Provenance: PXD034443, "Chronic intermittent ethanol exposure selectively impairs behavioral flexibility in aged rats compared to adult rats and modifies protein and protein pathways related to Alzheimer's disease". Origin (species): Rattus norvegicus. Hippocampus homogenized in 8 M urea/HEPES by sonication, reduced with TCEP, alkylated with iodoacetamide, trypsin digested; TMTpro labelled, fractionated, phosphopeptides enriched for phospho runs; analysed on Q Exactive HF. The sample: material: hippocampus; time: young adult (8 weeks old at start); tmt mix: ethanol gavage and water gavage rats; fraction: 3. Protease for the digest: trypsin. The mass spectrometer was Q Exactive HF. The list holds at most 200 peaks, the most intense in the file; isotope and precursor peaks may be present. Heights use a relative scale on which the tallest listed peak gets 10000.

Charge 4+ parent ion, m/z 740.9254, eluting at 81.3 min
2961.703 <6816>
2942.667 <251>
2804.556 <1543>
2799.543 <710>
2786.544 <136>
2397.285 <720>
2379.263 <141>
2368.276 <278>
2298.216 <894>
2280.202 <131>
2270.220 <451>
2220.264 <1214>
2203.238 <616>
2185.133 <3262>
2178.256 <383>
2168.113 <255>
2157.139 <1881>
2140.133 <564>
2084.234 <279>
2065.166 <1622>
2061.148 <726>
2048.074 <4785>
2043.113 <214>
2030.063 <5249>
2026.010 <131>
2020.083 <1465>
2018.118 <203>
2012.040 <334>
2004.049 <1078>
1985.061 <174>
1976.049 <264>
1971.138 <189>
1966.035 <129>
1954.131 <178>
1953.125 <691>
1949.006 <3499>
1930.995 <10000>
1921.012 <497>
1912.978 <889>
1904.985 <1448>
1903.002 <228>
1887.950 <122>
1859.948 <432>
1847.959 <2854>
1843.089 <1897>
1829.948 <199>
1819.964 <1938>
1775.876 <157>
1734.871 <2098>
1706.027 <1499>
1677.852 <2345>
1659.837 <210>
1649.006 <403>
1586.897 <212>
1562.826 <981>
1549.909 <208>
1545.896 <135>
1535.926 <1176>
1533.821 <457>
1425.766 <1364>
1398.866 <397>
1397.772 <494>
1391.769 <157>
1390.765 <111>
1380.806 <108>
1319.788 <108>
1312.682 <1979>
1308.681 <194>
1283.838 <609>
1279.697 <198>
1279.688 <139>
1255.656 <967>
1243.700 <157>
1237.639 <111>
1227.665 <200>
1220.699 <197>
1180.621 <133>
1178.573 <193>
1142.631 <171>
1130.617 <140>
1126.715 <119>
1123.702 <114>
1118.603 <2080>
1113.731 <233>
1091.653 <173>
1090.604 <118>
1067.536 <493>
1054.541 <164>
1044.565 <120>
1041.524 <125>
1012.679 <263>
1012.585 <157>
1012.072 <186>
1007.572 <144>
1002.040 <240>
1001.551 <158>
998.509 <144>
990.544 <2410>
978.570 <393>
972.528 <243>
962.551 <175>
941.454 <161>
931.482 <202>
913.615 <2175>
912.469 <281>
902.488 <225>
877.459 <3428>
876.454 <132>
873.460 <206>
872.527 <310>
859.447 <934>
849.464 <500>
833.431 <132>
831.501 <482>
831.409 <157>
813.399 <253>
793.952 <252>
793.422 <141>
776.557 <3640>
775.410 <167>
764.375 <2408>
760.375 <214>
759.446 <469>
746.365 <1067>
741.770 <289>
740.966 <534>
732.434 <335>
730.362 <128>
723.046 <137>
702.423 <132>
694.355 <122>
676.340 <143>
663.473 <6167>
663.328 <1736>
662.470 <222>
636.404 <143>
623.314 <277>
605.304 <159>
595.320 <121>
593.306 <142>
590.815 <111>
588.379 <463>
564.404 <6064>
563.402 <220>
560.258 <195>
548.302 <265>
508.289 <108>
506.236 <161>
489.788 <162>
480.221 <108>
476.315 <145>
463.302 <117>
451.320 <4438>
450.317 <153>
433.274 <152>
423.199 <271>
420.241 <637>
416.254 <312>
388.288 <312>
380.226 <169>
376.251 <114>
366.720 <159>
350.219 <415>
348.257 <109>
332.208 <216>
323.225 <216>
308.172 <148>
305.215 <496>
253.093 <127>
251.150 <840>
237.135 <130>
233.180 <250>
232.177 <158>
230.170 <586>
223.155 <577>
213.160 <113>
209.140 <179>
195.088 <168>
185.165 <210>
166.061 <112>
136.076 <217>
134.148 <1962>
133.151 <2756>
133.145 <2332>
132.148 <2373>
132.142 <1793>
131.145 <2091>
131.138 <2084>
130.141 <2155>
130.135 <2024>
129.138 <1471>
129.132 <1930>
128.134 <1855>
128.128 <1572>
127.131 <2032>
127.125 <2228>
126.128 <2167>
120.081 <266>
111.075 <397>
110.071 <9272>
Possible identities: {"[TMTpro]-DQDTLIQHGIHDGLTVHLVIK[TMTpro]": "99%"}
Monoisotopic mass: 2959.6740 Da
Error: -0.5 ppm
Bond coverage: 20 of 20
Order not shown by the fragments: none
Peaks accounted for:
451.320,y(1)
564.404,y(2)
663.473,y(3)
776.557,y(4)
913.615,y(5)
1012.679,y(6)
1113.731,y(7)
1283.838,y(9)
1398.866,y(10)
1535.926,y(11)
1649.006,y(12)
1706.027,y(13)
1843.089,y(14)
1971.138,y(15)
2084.234,y(16)
420.241,b(1)
548.302,b(2)
663.328,b(3)
764.375,b(4)
877.459,b(5)
990.544,b(6)
1118.603,b(7)
1255.656,b(8)
1312.682,b(9)
1425.766,b(10)
1562.826,b(11)
1677.852,b(12)
1734.871,b(13)
1847.959,b(14)
1949.006,b(15)
2048.074,b(16)
2185.133,b(17)
2298.216,b(18)
2397.285,b(19)
1953.125,y(15)-H2O
746.365,b(4)-H2O
859.447,b(5)-H2O
972.528,b(6)-H2O
1237.639,b(8)-H2O
1659.837,b(12)-H2O
1829.948,b(14)-H2O
1930.995,b(15)-H2O
2030.063,b(16)-H2O
2168.113,b(17)-NH3
2280.202,b(18)-H2O
2379.263,b(19)-H2O
849.464,a(5)
962.551,a(6)
1090.604,a(7)
1227.665,a(8)
1397.772,a(10)
1819.964,a(14)
1921.012,a(15)
2020.083,a(16)
2157.139,a(17)
2270.220,a(18)
185.165,internal LV-CO
195.088,internal HG
209.140,internal VH-CO
213.160,internal LV
223.155,internal IH-CO
237.135,internal VH
251.150,internal IH
253.093,internal HD
308.172,internal HGI
350.219,internal VHL
423.199,internal GIHD
463.302,internal HLVI
110.071,immonium H
305.215,cleaved tag
126.128,reporter ion
127.125,reporter ion
127.131,reporter ion
128.128,reporter ion
128.134,reporter ion
129.132,reporter ion
129.138,reporter ion
130.135,reporter ion
130.141,reporter ion
131.138,reporter ion
131.145,reporter ion
132.142,reporter ion
132.148,reporter ion
133.145,reporter ion
133.151,reporter ion
134.148,reporter ion
111.075,immonium H 13C
1954.131,y(15)-H2O 13C